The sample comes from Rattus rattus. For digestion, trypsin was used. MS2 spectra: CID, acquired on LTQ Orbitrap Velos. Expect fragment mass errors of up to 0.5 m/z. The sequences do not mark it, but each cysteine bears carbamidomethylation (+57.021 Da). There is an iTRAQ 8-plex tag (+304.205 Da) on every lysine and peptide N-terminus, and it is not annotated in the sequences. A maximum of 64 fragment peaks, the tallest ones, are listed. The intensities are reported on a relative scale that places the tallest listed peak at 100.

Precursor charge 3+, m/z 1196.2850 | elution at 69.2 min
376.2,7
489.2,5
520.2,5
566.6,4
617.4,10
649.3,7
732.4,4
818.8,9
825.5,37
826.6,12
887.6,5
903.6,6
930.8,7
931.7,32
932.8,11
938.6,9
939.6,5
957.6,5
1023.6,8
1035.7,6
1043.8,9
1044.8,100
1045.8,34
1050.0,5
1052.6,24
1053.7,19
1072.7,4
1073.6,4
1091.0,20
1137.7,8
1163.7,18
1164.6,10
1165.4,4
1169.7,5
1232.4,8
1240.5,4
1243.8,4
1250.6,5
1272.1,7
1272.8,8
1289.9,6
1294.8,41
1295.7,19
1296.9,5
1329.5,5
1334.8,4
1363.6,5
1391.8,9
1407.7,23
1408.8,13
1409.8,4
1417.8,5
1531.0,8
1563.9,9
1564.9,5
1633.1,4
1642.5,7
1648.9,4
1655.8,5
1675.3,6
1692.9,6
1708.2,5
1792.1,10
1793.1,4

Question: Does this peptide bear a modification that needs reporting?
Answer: Yes. Mods: oxidation on M14.

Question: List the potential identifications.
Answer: ALQSNILPFCDEVM[Oxidation]QLLLENLGNENVHR, probability 90%

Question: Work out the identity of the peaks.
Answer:
- 825.5: y7
- 938.6: y8
- 1052.6: y9
- 1294.8: y11
- 1407.7: y12
- 1648.9: y14
- 617.4: b3
- 818.8: b5
- 931.7: b6
- 1044.8: b7
- 1563.9: b11
- 1692.9: b12
- 1792.1: b13
- 1091.0: b16 2+
- 1035.7: y9-NH3
- 1163.7: y10-H2O
- 903.6: a6
- 826.6: y7 isotope
- 932.8: b6 isotope
- 939.6: y8 isotope
- 1045.8: b7 isotope
- 1053.7: y9 isotope
- 1295.7: y11 isotope
- 1408.8: y12 isotope
- 1564.9: b11 isotope
- 1793.1: b13 isotope